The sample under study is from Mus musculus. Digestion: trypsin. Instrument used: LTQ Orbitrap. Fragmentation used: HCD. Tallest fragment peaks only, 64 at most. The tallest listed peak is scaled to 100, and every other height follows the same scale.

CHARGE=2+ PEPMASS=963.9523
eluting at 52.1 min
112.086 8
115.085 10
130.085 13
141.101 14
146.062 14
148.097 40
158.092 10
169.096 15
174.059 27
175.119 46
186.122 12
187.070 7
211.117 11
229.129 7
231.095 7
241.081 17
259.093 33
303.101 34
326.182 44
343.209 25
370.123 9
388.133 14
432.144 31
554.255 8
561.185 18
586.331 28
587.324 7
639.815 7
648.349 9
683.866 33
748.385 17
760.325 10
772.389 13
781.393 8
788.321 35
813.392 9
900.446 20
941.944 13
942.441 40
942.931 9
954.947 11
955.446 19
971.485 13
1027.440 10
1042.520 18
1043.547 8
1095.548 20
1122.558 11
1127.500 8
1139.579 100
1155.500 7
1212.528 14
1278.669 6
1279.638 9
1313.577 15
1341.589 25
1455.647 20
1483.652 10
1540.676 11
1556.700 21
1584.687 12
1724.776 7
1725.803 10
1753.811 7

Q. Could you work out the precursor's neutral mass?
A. M = (m/z − 1.00728) × 2 = 1925.890 Da.

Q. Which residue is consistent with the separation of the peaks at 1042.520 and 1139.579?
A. The two peaks differ by 97.059; this matches proline (P), residue mass 97.053.

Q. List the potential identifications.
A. [+42.0106]-MEEEARPAAGAGEAATPAR 99%

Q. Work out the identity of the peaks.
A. 112.086 (Imm-R-NH3), 141.101 (int. PA-CO), 146.062 (a1), 158.092 (y1-NH3), 169.096 (int. PA), 174.059 (b1), 175.119 (y1), 187.070 (int. GE), 229.129 (y2-NH3), 231.095 (int. EE-CO), 241.081 (int. EE-H2O), 259.093 (int. EE), 303.101 (b2), 326.182 (y3-NH3), 343.209 (y3), 370.123 (int. EEE-H2O), 388.133 (int. EEE), 432.144 (b3), 561.185 (b4), 586.331 (y6), 648.349 (y14^2), 683.866 (y15^2), 748.385 (y16^2), 760.325 (a6), 772.389 (y8), 788.321 (b6), 900.446 (y10), 954.947 (prec-H2O^2), 955.446 (prec-NH3^2), 971.485 (y11), 1027.440 (b9), 1042.520 (y12), 1122.558 (y13-NH3), 1139.579 (y13), 1155.500 (b11), 1212.528 (b12), 1278.669 (y14-NH3), 1313.577 (a13), 1341.589 (b13), 1455.647 (a15), 1483.652 (b15), 1556.700 (a16), 1584.687 (b16)

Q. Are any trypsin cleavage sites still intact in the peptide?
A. None present.

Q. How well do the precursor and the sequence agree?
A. By calculation the m/z is 963.9523, which means an error of 0.0 ppm.

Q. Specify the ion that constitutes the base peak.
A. m/z: 1139.579 | Ion: y13 | Description: the last 13 residues (PAAGAGEAATPAR), charge 1+

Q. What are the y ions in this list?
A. y1, y3, y6, y8, y10, y11, y12, y13, y14, y15 and y16.